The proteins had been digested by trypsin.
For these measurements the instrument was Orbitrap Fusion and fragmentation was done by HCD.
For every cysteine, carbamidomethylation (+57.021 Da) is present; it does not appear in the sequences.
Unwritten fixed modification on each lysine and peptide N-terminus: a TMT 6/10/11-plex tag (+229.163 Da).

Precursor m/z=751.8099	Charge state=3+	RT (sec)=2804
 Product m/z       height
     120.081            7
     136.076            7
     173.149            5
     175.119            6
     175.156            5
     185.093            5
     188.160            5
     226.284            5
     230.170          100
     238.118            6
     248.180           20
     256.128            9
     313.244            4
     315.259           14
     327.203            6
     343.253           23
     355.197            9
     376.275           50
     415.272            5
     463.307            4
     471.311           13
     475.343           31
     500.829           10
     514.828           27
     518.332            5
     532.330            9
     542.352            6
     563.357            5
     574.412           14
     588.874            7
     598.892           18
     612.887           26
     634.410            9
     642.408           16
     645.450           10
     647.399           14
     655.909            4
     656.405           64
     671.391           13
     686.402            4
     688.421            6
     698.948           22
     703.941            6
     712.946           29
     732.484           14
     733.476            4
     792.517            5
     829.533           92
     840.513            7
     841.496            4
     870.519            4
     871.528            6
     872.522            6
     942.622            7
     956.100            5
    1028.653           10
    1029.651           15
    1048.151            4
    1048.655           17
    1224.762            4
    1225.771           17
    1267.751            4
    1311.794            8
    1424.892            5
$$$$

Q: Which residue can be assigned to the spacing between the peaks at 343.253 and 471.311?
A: Measured gap 128.058 versus residue mass 128.059: a match to glutamine (Q).

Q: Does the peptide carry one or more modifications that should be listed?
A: No, none to report.

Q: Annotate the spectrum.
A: 376.275 y_1 +K | 475.343 y_2 +V | 574.412 y_3 +V | 645.450 y_4 +A | 732.484 y_5 +S | 829.533 y_6 +P | 415.272 y_6(2+) | 942.622 y_7 +I | 1029.651 y_8 +S | 1225.771 y_10 +PV | 956.100 y_14(2+) | 343.253 b_1 +I | 471.311 b_2 +Q | 542.352 b_3 +A | 671.391 b_4 +E | 1028.653 b_5 +K | 514.828 b_5(2+) | 563.357 b_6(2+) +P | 1224.762 b_7 +V | 612.887 b_7(2+) | 1311.794 b_8 +S | 656.405 b_8(2+) | 1424.892 b_9 +I | 712.946 b_9(2+) | 840.513 b_12(2+) +PSA | 463.307 y_7-NH3(2+) | 647.399 b_8-H2O(2+) | 703.941 b_9-H2O(2+) | 315.259 a_1 | 185.093 int(PS) | 238.118 int(PSA-H2O) | 256.128 int(PSA) | 355.197 int(PSAV) | 686.402 int(QAEK) | 230.170 cleaved tag

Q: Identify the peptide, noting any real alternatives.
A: IQAEKPVSIPSAVVK (0.99)

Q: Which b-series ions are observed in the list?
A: b1, b2, b3, b4, b5, b6, b7, b8, b9 and b12.

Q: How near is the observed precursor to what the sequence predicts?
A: That is an error of +0.1 ppm, since the calculated m/z is 751.8098.